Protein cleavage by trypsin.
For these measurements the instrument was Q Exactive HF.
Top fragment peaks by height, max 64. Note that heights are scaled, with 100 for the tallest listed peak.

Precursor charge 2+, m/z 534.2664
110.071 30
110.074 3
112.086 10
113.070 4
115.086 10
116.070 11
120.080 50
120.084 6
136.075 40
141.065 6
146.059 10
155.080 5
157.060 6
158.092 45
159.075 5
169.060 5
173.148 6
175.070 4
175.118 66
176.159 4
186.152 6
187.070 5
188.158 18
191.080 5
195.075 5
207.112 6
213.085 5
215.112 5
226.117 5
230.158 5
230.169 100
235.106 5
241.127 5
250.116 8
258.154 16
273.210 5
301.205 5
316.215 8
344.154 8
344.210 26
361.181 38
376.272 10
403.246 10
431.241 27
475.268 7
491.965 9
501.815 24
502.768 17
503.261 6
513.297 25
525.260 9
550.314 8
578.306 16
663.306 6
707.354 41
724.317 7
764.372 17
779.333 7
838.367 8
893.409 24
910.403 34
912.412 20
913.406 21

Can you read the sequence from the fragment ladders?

For the precursor at m/z 534.2664 in charge state 2+, the neutral mass is 1066.518 Da.

y series (read from the C-terminus; start 19.018, water plus a proton):
y1 175.118: +156.100 = R
y ion 361.181: +186.063 = a gap (could be W, or A + D, or E + G, in either order)
y ion 724.317: +363.136 = an unassigned stretch
Mass difference, last y ion to MH+: 343.21 = N with the terminal +229.16

The b ions, taken from the N-terminus, build up from a proton (1.007):
b1 344.210: +343.203 = N with the terminal +229.16
b2 431.241: +87.031 = S
b3 578.306: +147.065 = F
b4 707.354: +129.048 = E
b5 764.372: +57.018 = G
b6 893.409: +129.037 = E
Spacing between the final b ion and MH+ minus water: 156.11 = R

Spectrum assigned to [TMT6plex]-NSFEGER (calc. 1066.525 Da).

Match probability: 0.98
Fragment annotation: y1 +R 175.118, y3 +GE 361.181, y6 +SFE 724.317, b1 +[TMT6plex]-N 344.210, b2 +S 431.241, b3 +F 578.306, b4 +E 707.354, b5 +G 764.372, b6 +E 893.409, y1-NH3 158.092, y3-NH3 344.154, a1 316.215, a2 403.246, a3 550.314, prec-H2O²⁺ 525.260, internal-EG-CO 159.075, internal-EG-H2O 169.060, internal-EG 187.070, internal-SF-CO 207.112, internal-SF 235.106, immonium R-NH3 112.086, immonium F 120.080, whole tag 230.169